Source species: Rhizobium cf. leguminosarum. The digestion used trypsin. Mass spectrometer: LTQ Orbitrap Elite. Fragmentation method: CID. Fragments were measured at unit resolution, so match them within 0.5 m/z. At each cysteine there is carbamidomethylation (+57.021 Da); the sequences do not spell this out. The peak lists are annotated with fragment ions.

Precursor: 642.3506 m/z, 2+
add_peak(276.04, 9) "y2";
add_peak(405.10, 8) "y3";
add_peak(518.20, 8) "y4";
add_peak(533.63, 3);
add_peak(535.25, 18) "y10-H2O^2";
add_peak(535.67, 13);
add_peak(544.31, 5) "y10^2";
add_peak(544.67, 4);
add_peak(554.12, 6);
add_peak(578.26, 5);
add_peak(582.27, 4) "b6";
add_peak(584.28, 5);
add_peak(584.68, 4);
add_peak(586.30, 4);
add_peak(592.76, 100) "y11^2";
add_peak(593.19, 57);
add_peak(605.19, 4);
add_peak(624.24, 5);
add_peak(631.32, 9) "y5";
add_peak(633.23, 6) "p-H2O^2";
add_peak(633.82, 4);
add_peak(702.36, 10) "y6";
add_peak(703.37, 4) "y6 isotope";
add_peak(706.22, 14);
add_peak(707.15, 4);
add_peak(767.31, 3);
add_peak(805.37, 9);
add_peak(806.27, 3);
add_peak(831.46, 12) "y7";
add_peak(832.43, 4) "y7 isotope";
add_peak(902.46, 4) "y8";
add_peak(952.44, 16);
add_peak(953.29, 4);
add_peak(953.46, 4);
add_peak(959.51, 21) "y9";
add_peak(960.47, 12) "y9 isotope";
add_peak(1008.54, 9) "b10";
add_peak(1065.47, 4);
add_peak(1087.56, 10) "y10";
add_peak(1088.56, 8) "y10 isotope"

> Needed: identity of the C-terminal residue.
Arginine, R.

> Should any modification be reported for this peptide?
No, nothing to report.

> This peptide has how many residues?
Residues: 12.

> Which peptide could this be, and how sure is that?
VPQGAEALLETR
P(correct): 0.99

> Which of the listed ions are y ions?
y2, y3, y4, y5, y6, y7, y8, y9, y10 and y11.